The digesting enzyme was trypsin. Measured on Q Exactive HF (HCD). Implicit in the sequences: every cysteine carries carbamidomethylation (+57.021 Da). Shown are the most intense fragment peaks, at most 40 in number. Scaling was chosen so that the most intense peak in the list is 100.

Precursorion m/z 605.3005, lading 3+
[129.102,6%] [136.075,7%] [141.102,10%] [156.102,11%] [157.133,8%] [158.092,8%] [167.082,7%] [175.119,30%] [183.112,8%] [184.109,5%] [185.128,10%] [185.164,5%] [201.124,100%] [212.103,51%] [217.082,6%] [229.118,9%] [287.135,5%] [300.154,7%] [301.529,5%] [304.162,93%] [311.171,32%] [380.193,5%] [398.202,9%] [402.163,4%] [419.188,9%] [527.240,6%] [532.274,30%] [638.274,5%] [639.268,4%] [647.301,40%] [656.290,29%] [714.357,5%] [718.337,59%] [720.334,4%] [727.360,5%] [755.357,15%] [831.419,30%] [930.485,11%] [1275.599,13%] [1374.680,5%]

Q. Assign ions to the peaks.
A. y1 +R (175.119), y2 +E (304.162), y3 +D (419.188), y4 +L (532.274), y5 +D (647.301), y6 +A (718.337), y7 +L (831.419), y8 +V (930.485), y11 +SEE (1275.599), y12 +V (1374.680), b2 +DI (229.118), b7 (755.357), y1-NH3 (158.092), y2-NH3 (287.135), y3-NH3 (402.163), a2 (201.124), a7 (727.360), int LA-CO (157.133), int PN-CO (184.109), int LA (185.128), int PN (212.103), int SE (217.082), int LAD (300.154), int PNV (311.171), int PNVS (398.202), int PNVSEE (656.290)

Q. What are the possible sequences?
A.
1. DIPNVSEEVLADLDER 0.99

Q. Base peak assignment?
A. The peak at m/z 201.124 is the ion a2, which here means the first 2 residues (DI), charge 1+, minus CO.

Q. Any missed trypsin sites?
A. There are none.

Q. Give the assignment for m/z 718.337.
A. m/z 718.337 is due to y6, that is, the last 6 residues (ADLDER), charge 1+.

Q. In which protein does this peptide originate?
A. DNA-directed RNA polymerase subunit beta (rpoB, A0ABY6IC83), residues 758 to 773.